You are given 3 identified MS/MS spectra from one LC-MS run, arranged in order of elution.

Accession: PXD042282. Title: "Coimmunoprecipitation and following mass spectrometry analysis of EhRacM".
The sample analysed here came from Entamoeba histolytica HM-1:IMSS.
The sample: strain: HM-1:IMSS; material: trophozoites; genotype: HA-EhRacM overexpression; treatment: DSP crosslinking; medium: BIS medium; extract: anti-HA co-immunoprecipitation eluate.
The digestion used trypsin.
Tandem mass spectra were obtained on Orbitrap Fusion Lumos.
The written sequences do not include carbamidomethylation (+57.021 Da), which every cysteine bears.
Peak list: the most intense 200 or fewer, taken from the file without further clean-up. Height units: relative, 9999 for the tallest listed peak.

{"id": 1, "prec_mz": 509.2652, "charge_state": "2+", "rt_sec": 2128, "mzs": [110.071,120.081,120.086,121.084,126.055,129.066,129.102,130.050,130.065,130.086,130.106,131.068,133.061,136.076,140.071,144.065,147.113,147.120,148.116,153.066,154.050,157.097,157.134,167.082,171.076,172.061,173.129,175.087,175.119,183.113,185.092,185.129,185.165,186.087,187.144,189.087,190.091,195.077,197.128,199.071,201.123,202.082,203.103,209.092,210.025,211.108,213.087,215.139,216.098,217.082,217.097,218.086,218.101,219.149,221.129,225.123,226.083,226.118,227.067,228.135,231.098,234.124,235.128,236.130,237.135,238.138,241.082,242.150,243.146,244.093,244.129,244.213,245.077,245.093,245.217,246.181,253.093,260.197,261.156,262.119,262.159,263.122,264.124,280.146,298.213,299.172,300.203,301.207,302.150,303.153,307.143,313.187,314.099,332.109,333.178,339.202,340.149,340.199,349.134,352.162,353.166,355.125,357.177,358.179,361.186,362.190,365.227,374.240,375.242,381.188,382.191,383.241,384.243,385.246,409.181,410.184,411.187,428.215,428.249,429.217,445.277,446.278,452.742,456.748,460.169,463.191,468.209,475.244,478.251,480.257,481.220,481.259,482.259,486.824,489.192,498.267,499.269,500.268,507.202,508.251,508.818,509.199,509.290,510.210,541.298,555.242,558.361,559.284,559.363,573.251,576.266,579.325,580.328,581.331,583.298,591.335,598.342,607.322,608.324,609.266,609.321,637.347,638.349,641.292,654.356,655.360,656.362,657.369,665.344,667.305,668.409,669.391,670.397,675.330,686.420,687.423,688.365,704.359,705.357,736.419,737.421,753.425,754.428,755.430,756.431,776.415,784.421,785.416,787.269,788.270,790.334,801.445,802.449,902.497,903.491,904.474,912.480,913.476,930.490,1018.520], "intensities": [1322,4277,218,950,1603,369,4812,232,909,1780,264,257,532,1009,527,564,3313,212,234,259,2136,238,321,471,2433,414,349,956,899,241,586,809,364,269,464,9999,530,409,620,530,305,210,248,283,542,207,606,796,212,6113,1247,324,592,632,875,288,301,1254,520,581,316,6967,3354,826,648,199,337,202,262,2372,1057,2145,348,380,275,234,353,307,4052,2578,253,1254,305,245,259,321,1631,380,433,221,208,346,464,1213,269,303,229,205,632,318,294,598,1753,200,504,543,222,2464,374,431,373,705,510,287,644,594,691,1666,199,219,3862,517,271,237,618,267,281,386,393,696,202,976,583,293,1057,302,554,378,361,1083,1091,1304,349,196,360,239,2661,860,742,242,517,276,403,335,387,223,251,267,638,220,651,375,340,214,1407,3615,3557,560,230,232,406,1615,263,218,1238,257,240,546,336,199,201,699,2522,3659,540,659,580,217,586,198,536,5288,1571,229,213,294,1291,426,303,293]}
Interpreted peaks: 147.113 [y1], 261.156 [y2], 374.240 [y3], 445.277 [y4], 558.361 [y5], 686.420 [y6], 801.445 [y7], 930.490 [y8], 217.082 [b2], 332.109 [b3], 460.169 [b4], 573.251 [b5], 129.102 [y1-H2O], 130.086 [y1-NH3], 243.146 [y2-H2O], 244.129 [y2-NH3], 428.249 [y4-NH3], 669.391 [y6-NH3], 784.421 [y7-NH3], 912.480 [y8-H2O], 456.748 [y8-H2O 2+], 199.071 [b2-H2O], 314.099 [b3-H2O], 555.242 [b5-H2O], 189.087 [a2], 298.213 [internal LAL], 299.172 [internal ALN], 313.187 [internal QLA], 357.177 [internal DQL], 428.215 [internal DQLA], 148.116 [y1 M+1], 190.091 [a2 M+1], 218.086 [b2 M+1], 262.159 [y2 M+1], 358.179 [internal DQL M+1], 375.242 [y3 M+1], 429.217 [internal DQLA M+1], 446.278 [y4 M+1], 559.363 [y5 M+1], 670.397 [y6-NH3 M+1], 687.423 [y6 M+1], 802.449 [y7 M+1], 913.476 [y8-H2O M+1]
Proposed sequence: SEDQLALNK
Conf.: very high, 99%
Elemental formula: C42H72N12O17 | Theoretical neutral mass: 1016.5138 Da | Precursor mass error: +2.0 ppm | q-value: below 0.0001 | Protein: Calcium-regulated actin-bundling protein C-terminal domain-containing protein (EHI_103860, C4LVM8) | Residues: 172-180 | Order not fixed by the main ion series: none

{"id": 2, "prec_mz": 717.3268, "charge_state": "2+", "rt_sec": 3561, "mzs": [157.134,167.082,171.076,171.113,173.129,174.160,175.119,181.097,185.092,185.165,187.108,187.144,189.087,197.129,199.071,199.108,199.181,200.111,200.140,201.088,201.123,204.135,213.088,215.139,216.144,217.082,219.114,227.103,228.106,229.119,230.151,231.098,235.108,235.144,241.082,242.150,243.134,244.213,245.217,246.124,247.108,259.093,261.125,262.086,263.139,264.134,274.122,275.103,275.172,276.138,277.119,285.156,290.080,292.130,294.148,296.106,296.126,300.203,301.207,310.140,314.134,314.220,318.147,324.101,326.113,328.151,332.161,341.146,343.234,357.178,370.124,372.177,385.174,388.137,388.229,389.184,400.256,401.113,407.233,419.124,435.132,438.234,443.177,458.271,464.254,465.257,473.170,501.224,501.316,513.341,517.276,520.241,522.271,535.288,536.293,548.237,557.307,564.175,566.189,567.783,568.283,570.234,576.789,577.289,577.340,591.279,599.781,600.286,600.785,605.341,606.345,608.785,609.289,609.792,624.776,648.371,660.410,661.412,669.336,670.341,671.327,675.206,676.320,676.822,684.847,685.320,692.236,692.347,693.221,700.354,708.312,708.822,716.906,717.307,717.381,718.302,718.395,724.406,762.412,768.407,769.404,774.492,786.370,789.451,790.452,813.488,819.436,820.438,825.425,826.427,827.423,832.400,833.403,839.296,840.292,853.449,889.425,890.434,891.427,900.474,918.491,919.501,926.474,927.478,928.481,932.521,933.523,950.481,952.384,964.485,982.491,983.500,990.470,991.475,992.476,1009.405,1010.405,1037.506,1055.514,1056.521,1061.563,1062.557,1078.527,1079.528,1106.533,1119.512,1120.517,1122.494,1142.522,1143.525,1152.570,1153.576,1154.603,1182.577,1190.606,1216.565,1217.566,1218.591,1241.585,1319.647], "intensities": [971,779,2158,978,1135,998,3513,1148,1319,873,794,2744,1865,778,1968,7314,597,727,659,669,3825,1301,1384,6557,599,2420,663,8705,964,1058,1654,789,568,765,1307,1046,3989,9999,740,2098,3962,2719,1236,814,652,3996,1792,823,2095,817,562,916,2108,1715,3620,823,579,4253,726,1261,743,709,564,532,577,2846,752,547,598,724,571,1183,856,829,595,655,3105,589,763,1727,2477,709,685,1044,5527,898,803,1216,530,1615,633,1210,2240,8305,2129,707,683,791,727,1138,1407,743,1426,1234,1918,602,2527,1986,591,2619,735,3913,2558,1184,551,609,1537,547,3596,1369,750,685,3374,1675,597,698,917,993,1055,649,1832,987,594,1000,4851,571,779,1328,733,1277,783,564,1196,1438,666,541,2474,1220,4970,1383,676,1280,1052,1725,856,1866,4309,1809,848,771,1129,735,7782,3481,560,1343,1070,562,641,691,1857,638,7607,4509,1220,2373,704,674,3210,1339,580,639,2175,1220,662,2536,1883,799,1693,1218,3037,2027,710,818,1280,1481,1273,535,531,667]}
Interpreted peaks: 294.148 [y2], 407.233 [y3], 464.254 [y4], 577.340 [y5], 724.406 [y6], 853.449 [y7], 982.491 [y8], 1142.522 [y9], 292.130 [b2], 230.151 [y2-CH4SO], 276.138 [y2-H2O], 277.119 [y2-NH3], 343.234 [y3-CH4SO], 400.256 [y4-CH4SO], 513.341 [y5-CH4SO], 660.410 [y6-CH4SO], 789.451 [y7-CH4SO], 918.491 [y8-CH4SO], 964.485 [y8-H2O], 1078.527 [y9-CH4SO], 1241.585 [y10-CH4SO], 274.122 [b2-H2O], 275.103 [b2-NH3], 435.132 [b3-NH3], 564.175 [b4-NH3], 692.236 [b5-H2O], 693.221 [b5-NH3], 839.296 [b6-H2O], 952.384 [b7-H2O], 1009.405 [b8-H2O], 1122.494 [b9-H2O], 264.134 [a2], 465.257 [y4 M+1], 661.412 [y6-CH4SO M+1], 790.452 [y7-CH4SO M+1], 840.292 [b6-H2O M+1], 919.501 [y8-CH4SO M+1], 983.500 [y8 M+1], 1010.405 [b8-H2O M+1], 1079.528 [y9-CH4SO M+1], 1143.525 [y9 M+1]
Proposed sequence: QYCEEFIGLM[Oxidation]K
Conf.: very high, 99%
Elemental formula: C63H96N14O20S2 | Theoretical neutral mass: 1432.6367 Da | Precursor mass error: +1.7 ppm | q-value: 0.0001 | Order not fixed by the main ion series: Q1-Y2, M10-K11

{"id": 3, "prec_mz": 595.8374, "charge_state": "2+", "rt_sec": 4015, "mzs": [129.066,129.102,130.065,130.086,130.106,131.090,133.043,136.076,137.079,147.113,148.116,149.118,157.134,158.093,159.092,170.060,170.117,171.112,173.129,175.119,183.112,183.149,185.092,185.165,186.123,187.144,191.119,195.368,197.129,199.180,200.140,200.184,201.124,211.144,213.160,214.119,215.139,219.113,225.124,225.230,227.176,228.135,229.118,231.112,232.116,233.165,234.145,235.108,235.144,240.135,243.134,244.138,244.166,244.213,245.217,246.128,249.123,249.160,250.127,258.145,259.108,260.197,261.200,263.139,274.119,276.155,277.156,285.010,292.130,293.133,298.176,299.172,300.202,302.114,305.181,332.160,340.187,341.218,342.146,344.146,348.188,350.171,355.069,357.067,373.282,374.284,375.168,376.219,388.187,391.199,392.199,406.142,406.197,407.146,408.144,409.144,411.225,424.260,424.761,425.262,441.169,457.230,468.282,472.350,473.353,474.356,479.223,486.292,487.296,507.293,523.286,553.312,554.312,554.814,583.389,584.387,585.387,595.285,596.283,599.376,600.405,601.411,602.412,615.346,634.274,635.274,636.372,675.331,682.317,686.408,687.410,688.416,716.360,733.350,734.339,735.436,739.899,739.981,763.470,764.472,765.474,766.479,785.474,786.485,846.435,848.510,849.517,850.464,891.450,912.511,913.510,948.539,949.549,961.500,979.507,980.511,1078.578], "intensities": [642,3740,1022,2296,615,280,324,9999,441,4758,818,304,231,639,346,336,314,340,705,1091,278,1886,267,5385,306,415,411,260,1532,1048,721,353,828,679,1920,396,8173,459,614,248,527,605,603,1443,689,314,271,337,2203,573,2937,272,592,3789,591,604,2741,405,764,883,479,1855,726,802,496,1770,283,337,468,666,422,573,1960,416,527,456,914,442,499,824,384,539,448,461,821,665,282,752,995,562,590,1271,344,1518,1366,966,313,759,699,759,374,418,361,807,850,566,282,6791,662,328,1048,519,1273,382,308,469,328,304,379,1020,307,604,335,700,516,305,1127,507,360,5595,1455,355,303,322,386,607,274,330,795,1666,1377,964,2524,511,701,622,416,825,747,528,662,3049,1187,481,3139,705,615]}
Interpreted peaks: 147.113 [y1], 276.155 [y2], 486.292 [y4], 599.376 [y5], 686.408 [y6], 785.474 [y7], 948.539 [y8], 243.134 [b2], 406.197 [b3], 129.102 [y1-H2O], 130.086 [y1-NH3], 258.145 [y2-H2O], 468.282 [y4-H2O], 225.124 [b2-H2O], 388.187 [b3-H2O], 215.139 [a2], 298.176 [internal SLP], 332.160 [internal YVS-H2O], 340.187 [internal PIE], 350.171 [internal YVS], 136.076 [immonium Y], 130.106 [y1-H2O M+1], 131.090 [y1-NH3 M+1], 137.079 [immonium Y M+1], 148.116 [y1 M+1], 244.138 [b2 M+1], 277.156 [y2 M+1], 487.296 [y4 M+1], 687.410 [y6 M+1], 688.416 [y6 M+2], 786.485 [y7 M+1], 949.549 [y8 M+1]
Proposed sequence: EIYVSLPIEK
Conf.: very high, 99%
Elemental formula: C56H91N11O17 | Theoretical neutral mass: 1189.6594 Da | Precursor mass error: +0.7 ppm | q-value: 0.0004 | Protein: Vacuolar sorting protein 26, putative (EHI_127180, C4LWZ1) | Residues: 119-128 | Order not fixed by the main ion series: E1-I2, P7-I8